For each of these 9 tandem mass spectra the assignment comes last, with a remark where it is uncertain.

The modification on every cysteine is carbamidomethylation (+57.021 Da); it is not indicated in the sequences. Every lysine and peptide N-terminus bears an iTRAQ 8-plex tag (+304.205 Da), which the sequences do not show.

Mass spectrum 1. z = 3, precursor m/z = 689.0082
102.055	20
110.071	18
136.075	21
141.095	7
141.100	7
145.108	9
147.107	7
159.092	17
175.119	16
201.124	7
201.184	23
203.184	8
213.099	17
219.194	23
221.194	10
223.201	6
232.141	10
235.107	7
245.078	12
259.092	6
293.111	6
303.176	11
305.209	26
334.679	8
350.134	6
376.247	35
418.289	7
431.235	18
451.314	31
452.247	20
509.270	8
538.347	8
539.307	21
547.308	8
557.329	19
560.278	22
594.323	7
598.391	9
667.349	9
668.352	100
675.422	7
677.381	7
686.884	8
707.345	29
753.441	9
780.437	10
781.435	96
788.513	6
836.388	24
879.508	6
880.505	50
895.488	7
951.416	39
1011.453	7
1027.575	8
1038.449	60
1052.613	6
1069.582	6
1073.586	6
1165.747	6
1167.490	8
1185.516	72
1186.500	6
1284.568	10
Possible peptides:
- AYELVFSDEFEQAGR | 99%
What each peak is:
102.055	20 <Imm-E>
110.071	18 <?>
136.075	21 <Imm-Y>
141.095	7 <?>
141.100	7 <?>
145.108	9 <?>
147.107	7 <?>
159.092	17 <?>
175.119	16 <y1>
201.124	7 <?>
201.184	23 <?>
203.184	8 <?>
213.099	17 <?>
219.194	23 <?>
221.194	10 <?>
223.201	6 <?>
232.141	10 <y2>
235.107	7 <internal-FS>
245.078	12 <internal-DE>
259.092	6 <?>
293.111	6 <internal-YE>
303.176	11 <y3>
305.209	26 <whole tag>
334.679	8 <?>
350.134	6 <internal-FSD>
376.247	35 <b1>
418.289	7 <?>
431.235	18 <y4>
451.314	31 <?>
452.247	20 <?>
509.270	8 <?>
538.347	8 <?>
539.307	21 <b2>
547.308	8 <?>
557.329	19 <?>
560.278	22 <y5>
594.323	7 <?>
598.391	9 <?>
667.349	9 <?>
668.352	100 <b3>
675.422	7 <?>
677.381	7 <?>
686.884	8 <?>
707.345	29 <y6>
753.441	9 <a4>
780.437	10 <?>
781.435	96 <b4>
788.513	6 <?>
836.388	24 <y7>
879.508	6 <?>
880.505	50 <b5>
895.488	7 <?>
951.416	39 <y8>
1011.453	7 <?>
1027.575	8 <b6>
1038.449	60 <y9>
1052.613	6 <?>
1069.582	6 <?>
1073.586	6 <?>
1165.747	6 <?>
1167.490	8 <y10-H2O>
1185.516	72 <y10>
1186.500	6 <?>
1284.568	10 <y11>

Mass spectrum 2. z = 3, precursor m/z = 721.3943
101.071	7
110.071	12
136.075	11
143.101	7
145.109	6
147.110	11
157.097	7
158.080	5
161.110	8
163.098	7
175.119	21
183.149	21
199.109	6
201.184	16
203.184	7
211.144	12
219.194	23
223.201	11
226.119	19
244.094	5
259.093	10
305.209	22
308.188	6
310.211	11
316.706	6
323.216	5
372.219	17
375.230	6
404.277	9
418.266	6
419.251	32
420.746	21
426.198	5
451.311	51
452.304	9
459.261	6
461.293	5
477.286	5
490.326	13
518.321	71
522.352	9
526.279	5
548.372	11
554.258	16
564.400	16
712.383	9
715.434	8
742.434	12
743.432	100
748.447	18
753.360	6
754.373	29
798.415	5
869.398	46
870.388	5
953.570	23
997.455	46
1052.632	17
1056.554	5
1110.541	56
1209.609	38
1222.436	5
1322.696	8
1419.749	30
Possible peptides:
- NVPQPLVLQDSLSYER | 99%
What each peak is:
101.071	7 <Imm-Q>
110.071	12 <?>
136.075	11 <Imm-Y>
143.101	7 <?>
145.109	6 <?>
147.110	11 <?>
157.097	7 <?>
158.080	5 <?>
161.110	8 <?>
163.098	7 <?>
175.119	21 <y1>
183.149	21 <internal-PL-CO>
199.109	6 <?>
201.184	16 <?>
203.184	7 <?>
211.144	12 <internal-PL>
219.194	23 <?>
223.201	11 <?>
226.119	19 <internal-PQ>
244.094	5 <internal-QD>
259.093	10 <?>
305.209	22 <?>
308.188	6 <?>
310.211	11 <internal-PLV>
316.706	6 <?>
323.216	5 <?>
372.219	17 <?>
375.230	6 <?>
404.277	9 <?>
418.266	6 <?>
419.251	32 <b1>
420.746	21 <?>
426.198	5 <y7-H2O^2+>
451.311	51 <?>
452.304	9 <?>
459.261	6 <?>
461.293	5 <?>
477.286	5 <?>
490.326	13 <a2>
518.321	71 <b2>
522.352	9 <?>
526.279	5 <?>
548.372	11 <?>
554.258	16 <y4>
564.400	16 <?>
712.383	9 <?>
715.434	8 <a4>
742.434	12 <?>
743.432	100 <b4>
748.447	18 <?>
753.360	6 <?>
754.373	29 <y6>
798.415	5 <?>
869.398	46 <y7>
870.388	5 <?>
953.570	23 <b6>
997.455	46 <y8>
1052.632	17 <b7>
1056.554	5 <?>
1110.541	56 <y9>
1209.609	38 <y10>
1222.436	5 <?>
1322.696	8 <y11>
1419.749	30 <y12>

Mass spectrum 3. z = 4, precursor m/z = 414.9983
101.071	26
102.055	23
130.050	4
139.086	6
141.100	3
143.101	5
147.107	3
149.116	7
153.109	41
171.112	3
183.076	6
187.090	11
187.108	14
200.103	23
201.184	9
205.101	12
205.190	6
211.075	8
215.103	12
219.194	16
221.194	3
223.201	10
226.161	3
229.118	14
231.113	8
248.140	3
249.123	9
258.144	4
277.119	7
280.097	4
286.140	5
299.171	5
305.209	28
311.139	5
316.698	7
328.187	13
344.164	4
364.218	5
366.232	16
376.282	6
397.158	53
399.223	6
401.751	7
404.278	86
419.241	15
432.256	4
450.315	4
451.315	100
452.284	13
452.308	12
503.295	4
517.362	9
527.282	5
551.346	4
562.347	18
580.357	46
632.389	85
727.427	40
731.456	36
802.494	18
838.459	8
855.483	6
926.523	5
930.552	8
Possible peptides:
- VLDVAQFEK | 99%
What each peak is:
101.071	26 <Imm-Q>
102.055	23 <Imm-E>
130.050	4 <?>
139.086	6 <?>
141.100	3 <?>
143.101	5 <?>
147.107	3 <?>
149.116	7 <?>
153.109	41 <?>
171.112	3 <internal-VA>
183.076	6 <?>
187.090	11 <?>
187.108	14 <internal-DV-CO>
200.103	23 <internal-AQ>
201.184	9 <?>
205.101	12 <?>
205.190	6 <?>
211.075	8 <?>
215.103	12 <internal-DV>
219.194	16 <?>
221.194	3 <?>
223.201	10 <?>
226.161	3 <y1^2+>
229.118	14 <internal-LD>
231.113	8 <?>
248.140	3 <?>
249.123	9 <internal-FE-CO>
258.144	4 <?>
277.119	7 <internal-FE>
280.097	4 <?>
286.140	5 <internal-DVA>
299.171	5 <internal-VAQ>
305.209	28 <whole tag>
311.139	5 <?>
316.698	7 <?>
328.187	13 <internal-LDV>
344.164	4 <?>
364.218	5 <y3^2+>
366.232	16 <?>
376.282	6 <a1>
397.158	53 <?>
399.223	6 <internal-LDVA>
401.751	7 <?>
404.278	86 <b1>
419.241	15 <y4-H2O^2+>
432.256	4 <?>
450.315	4 <?>
451.315	100 <y1>
452.284	13 <?>
452.308	12 <?>
503.295	4 <?>
517.362	9 <b2>
527.282	5 <?>
551.346	4 <?>
562.347	18 <y2-H2O>
580.357	46 <y2>
632.389	85 <b3>
727.427	40 <y3>
731.456	36 <b4>
802.494	18 <b5>
838.459	8 <y4-NH3>
855.483	6 <y4>
926.523	5 <y5>
930.552	8 <b6>

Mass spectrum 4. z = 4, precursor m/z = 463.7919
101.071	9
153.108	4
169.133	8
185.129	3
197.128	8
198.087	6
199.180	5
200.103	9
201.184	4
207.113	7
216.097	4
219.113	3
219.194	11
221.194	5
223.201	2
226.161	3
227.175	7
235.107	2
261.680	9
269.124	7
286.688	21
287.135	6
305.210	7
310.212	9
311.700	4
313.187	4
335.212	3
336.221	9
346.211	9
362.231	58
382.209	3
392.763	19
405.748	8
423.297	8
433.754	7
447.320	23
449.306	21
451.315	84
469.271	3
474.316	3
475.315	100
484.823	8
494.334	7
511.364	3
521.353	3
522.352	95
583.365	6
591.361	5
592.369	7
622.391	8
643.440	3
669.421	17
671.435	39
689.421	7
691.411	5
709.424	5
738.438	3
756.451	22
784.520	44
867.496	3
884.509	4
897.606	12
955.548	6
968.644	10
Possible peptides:
- GLPVLLAQSFAK | 99%
What each peak is:
101.071	9 <Imm-Q>
153.108	4 <?>
169.133	8 <internal-PV-CO>
185.129	3 <internal-LA>
197.128	8 <internal-PV>
198.087	6 <internal-QS-H2O>
199.180	5 <internal-LL-CO>
200.103	9 <internal-AQ>
201.184	4 <?>
207.113	7 <internal-SF-CO>
216.097	4 <internal-QS>
219.113	3 <internal-FA>
219.194	11 <?>
221.194	5 <?>
223.201	2 <?>
226.161	3 <y1^2+>
227.175	7 <internal-LL>
235.107	2 <internal-SF>
261.680	9 <y2^2+>
269.124	7 <internal-AQS-H2O>
286.688	21 <?>
287.135	6 <internal-AQS>
305.210	7 <whole tag>
310.212	9 <internal-LPV>
311.700	4 <?>
313.187	4 <internal-LAQ>
335.212	3 <y3^2+>
336.221	9 <?>
346.211	9 <?>
362.231	58 <b1>
382.209	3 <?>
392.763	19 <?>
405.748	8 <?>
423.297	8 <internal-LPVL>
433.754	7 <y5-H2O^2+>
447.320	23 <a2>
449.306	21 <?>
451.315	84 <y1>
469.271	3 <y6-H2O^2+>
474.316	3 <?>
475.315	100 <b2>
484.823	8 <?>
494.334	7 <internal-PVLLA>
511.364	3 <?>
521.353	3 <?>
522.352	95 <y2>
583.365	6 <?>
591.361	5 <y8^2+>
592.369	7 <?>
622.391	8 <internal-PVLLAQ>
643.440	3 <a4>
669.421	17 <y3>
671.435	39 <b4>
689.421	7 <y10^2+>
691.411	5 <?>
709.424	5 <?>
738.438	3 <y4-H2O>
756.451	22 <y4>
784.520	44 <b5>
867.496	3 <?>
884.509	4 <y5>
897.606	12 <b6>
955.548	6 <y6>
968.644	10 <b7>

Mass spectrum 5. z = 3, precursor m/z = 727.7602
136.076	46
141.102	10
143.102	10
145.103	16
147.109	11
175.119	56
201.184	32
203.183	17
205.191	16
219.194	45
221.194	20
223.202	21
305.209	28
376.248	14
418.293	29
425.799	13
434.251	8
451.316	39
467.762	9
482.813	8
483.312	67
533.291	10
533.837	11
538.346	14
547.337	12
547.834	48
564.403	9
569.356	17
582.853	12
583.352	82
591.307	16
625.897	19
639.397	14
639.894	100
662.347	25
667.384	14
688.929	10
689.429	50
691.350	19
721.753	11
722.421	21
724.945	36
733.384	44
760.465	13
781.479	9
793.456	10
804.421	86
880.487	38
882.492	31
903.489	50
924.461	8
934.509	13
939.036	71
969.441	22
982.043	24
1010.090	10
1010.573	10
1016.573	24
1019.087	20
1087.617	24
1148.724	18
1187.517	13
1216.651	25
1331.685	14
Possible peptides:
- IKDEALVAAATLSDR | 99%
What each peak is:
136.076	46 <?>
141.102	10 <?>
143.102	10 <?>
145.103	16 <?>
147.109	11 <?>
175.119	56 <y1>
201.184	32 <?>
203.183	17 <?>
205.191	16 <?>
219.194	45 <?>
221.194	20 <?>
223.202	21 <?>
305.209	28 <whole tag>
376.248	14 <?>
418.293	29 <b1>
425.799	13 <b2^2+>
434.251	8 <?>
451.316	39 <?>
467.762	9 <?>
482.813	8 <?>
483.312	67 <b3^2+>
533.291	10 <?>
533.837	11 <?>
538.346	14 <?>
547.337	12 <?>
547.834	48 <b4^2+>
564.403	9 <?>
569.356	17 <?>
582.853	12 <?>
583.352	82 <b5^2+>
591.307	16 <y5>
625.897	19 <?>
639.397	14 <?>
639.894	100 <b6^2+>
662.347	25 <y6>
667.384	14 <?>
688.929	10 <?>
689.429	50 <b7^2+>
691.350	19 <?>
721.753	11 <p-H2O^3+>
722.421	21 <?>
724.945	36 <b8^2+>
733.384	44 <y7>
760.465	13 <b9^2+>
781.479	9 <?>
793.456	10 <?>
804.421	86 <y8>
880.487	38 <?>
882.492	31 <y14^2+>
903.489	50 <y9>
924.461	8 <?>
934.509	13 <?>
939.036	71 <?>
969.441	22 <?>
982.043	24 <?>
1010.090	10 <?>
1010.573	10 <?>
1016.573	24 <y10>
1019.087	20 <?>
1087.617	24 <y11>
1148.724	18 <?>
1187.517	13 <?>
1216.651	25 <y12>
1331.685	14 <y13>

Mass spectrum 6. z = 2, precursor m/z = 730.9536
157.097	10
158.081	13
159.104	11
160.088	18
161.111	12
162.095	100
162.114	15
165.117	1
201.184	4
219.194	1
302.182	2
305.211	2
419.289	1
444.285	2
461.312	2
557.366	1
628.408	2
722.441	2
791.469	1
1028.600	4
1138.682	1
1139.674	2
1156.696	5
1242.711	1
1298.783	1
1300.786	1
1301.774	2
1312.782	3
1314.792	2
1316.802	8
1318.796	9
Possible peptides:
- RIAYTTK | 60%
What each peak is:
157.097	10 <?>
158.081	13 <?>
159.104	11 <?>
160.088	18 <?>
161.111	12 <?>
162.095	100 <?>
162.114	15 <?>
165.117	1 <?>
201.184	4 <?>
219.194	1 <?>
302.182	2 <?>
305.211	2 <whole tag>
419.289	1 <?>
444.285	2 <?>
461.312	2 <b1>
557.366	1 <b2-NH3>
628.408	2 <b3-NH3>
722.441	2 <p-NH3^2+>
791.469	1 <b4-NH3>
1028.600	4 <?>
1138.682	1 <?>
1139.674	2 <?>
1156.696	5 <?>
1242.711	1 <?>
1298.783	1 <?>
1300.786	1 <?>
1301.774	2 <?>
1312.782	3 <?>
1314.792	2 <?>
1316.802	8 <?>
1318.796	9 <?>

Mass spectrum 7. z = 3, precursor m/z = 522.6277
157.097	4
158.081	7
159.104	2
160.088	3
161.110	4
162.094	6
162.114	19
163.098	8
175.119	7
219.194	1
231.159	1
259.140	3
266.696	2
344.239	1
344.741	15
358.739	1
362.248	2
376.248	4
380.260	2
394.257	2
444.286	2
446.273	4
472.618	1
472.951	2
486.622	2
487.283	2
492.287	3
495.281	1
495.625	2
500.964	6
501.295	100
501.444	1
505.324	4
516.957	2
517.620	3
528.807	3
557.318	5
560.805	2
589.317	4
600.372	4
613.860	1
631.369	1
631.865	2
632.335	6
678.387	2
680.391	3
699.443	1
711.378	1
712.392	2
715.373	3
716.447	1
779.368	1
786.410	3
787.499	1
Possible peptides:
- RVGVAM[Oxidation]GEGITR | 90%
What each peak is:
157.097	4 <?>
158.081	7 <?>
159.104	2 <?>
160.088	3 <?>
161.110	4 <?>
162.094	6 <?>
162.114	19 <?>
163.098	8 <?>
175.119	7 <y1>
219.194	1 <?>
231.159	1 <b1^2+>
259.140	3 <y2-NH3>
266.696	2 <?>
344.239	1 <?>
344.741	15 <?>
358.739	1 <b4^2+>
362.248	2 <?>
376.248	4 <?>
380.260	2 <?>
394.257	2 <b5^2+>
444.286	2 <?>
446.273	4 <y4>
472.618	1 <?>
472.951	2 <?>
486.622	2 <?>
487.283	2 <b7-H2O^2+>
492.287	3 <?>
495.281	1 <?>
495.625	2 <?>
500.964	6 <?>
501.295	100 <p-CH4SO^3+>
501.444	1 <?>
505.324	4 <?>
516.957	2 <p-NH3^3+>
517.620	3 <?>
528.807	3 <?>
557.318	5 <?>
560.805	2 <b8^2+>
589.317	4 <b9^2+>
600.372	4 <b3-NH3>
613.860	1 <?>
631.369	1 <?>
631.865	2 <?>
632.335	6 <y6>
678.387	2 <?>
680.391	3 <?>
699.443	1 <b4-NH3>
711.378	1 <?>
712.392	2 <?>
715.373	3 <y7-CH4SO>
716.447	1 <?>
779.368	1 <y7>
786.410	3 <y8-CH4SO>
787.499	1 <b5>

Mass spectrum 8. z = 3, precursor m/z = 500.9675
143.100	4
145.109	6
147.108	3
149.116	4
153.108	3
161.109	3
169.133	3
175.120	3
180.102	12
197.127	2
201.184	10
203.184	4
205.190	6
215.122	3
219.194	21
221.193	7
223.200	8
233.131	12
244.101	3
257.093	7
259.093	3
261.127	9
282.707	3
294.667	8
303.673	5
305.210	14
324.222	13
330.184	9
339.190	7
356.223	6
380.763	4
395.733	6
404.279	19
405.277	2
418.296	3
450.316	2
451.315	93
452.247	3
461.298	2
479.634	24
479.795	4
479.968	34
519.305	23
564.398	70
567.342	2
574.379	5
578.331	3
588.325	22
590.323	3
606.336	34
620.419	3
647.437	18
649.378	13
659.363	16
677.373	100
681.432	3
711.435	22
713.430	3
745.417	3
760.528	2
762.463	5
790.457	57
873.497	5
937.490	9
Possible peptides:
- VDSALM[Oxidation]LK | 99%
What each peak is:
143.100	4 <?>
145.109	6 <?>
147.108	3 <?>
149.116	4 <?>
153.108	3 <?>
161.109	3 <?>
169.133	3 <?>
175.120	3 <?>
180.102	12 <?>
197.127	2 <?>
201.184	10 <?>
203.184	4 <?>
205.190	6 <?>
215.122	3 <?>
219.194	21 <?>
221.193	7 <?>
223.200	8 <?>
233.131	12 <internal-LM[Oxidation]-CO>
244.101	3 <?>
257.093	7 <?>
259.093	3 <?>
261.127	9 <internal-LM[Oxidation]>
282.707	3 <?>
294.667	8 <?>
303.673	5 <?>
305.210	14 <whole tag>
324.222	13 <y3-CH4SO^2+>
330.184	9 <?>
339.190	7 <?>
356.223	6 <y3^2+>
380.763	4 <?>
395.733	6 <?>
404.279	19 <b1>
405.277	2 <?>
418.296	3 <?>
450.316	2 <?>
451.315	93 <y1>
452.247	3 <?>
461.298	2 <?>
479.634	24 <p-CH4SO^3+>
479.795	4 <?>
479.968	34 <p-CH4SO^3+ isotope>
519.305	23 <b2>
564.398	70 <y2>
567.342	2 <?>
574.379	5 <?>
578.331	3 <?>
588.325	22 <b3-H2O>
590.323	3 <?>
606.336	34 <b3>
620.419	3 <?>
647.437	18 <y3-CH4SO>
649.378	13 <a4>
659.363	16 <b4-H2O>
677.373	100 <b4>
681.432	3 <?>
711.435	22 <y3>
713.430	3 <?>
745.417	3 <?>
760.528	2 <?>
762.463	5 <a5>
790.457	57 <b5>
873.497	5 <b6-CH4SO>
937.490	9 <b6>

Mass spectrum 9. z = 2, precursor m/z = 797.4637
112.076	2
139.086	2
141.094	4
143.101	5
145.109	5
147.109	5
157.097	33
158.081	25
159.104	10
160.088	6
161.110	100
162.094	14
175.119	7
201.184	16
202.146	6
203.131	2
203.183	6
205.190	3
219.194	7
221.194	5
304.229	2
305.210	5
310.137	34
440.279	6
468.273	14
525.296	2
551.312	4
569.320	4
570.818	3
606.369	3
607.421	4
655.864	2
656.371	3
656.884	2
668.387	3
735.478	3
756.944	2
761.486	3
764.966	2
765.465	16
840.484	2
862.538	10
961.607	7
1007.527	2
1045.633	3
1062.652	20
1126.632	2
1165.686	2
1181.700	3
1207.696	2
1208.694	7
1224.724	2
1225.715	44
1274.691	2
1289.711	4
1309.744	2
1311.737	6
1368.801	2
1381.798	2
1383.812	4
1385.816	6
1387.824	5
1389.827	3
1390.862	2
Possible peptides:
- YTVTAM[Oxidation]KR | 90%
What each peak is:
112.076	2 <?>
139.086	2 <?>
141.094	4 <?>
143.101	5 <?>
145.109	5 <?>
147.109	5 <?>
157.097	33 <?>
158.081	25 <?>
159.104	10 <?>
160.088	6 <?>
161.110	100 <?>
162.094	14 <?>
175.119	7 <y1>
201.184	16 <?>
202.146	6 <?>
203.131	2 <?>
203.183	6 <?>
205.190	3 <?>
219.194	7 <?>
221.194	5 <?>
304.229	2 <?>
305.210	5 <whole tag>
310.137	34 <?>
440.279	6 <a1>
468.273	14 <b1>
525.296	2 <?>
551.312	4 <b2-H2O>
569.320	4 <b2>
570.818	3 <?>
606.369	3 <?>
607.421	4 <y2>
655.864	2 <?>
656.371	3 <?>
656.884	2 <?>
668.387	3 <b3>
735.478	3 <?>
756.944	2 <?>
761.486	3 <y4-CH4SO>
764.966	2 <?>
765.465	16 <p-CH4SO^2+>
840.484	2 <b5>
862.538	10 <y5-CH4SO>
961.607	7 <y6-CH4SO>
1007.527	2 <?>
1045.633	3 <?>
1062.652	20 <y7-CH4SO>
1126.632	2 <?>
1165.686	2 <?>
1181.700	3 <?>
1207.696	2 <?>
1208.694	7 <?>
1224.724	2 <?>
1225.715	44 <?>
1274.691	2 <?>
1289.711	4 <?>
1309.744	2 <?>
1311.737	6 <?>
1368.801	2 <?>
1381.798	2 <?>
1383.812	4 <?>
1385.816	6 <?>
1387.824	5 <?>
1389.827	3 <?>
1390.862	2 <?>

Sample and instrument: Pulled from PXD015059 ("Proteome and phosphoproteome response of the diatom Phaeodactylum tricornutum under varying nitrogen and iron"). Derived from Phaeodactylum tricornutum. Protease used: trypsin. Instrument of acquisition: LTQ Orbitrap Velos.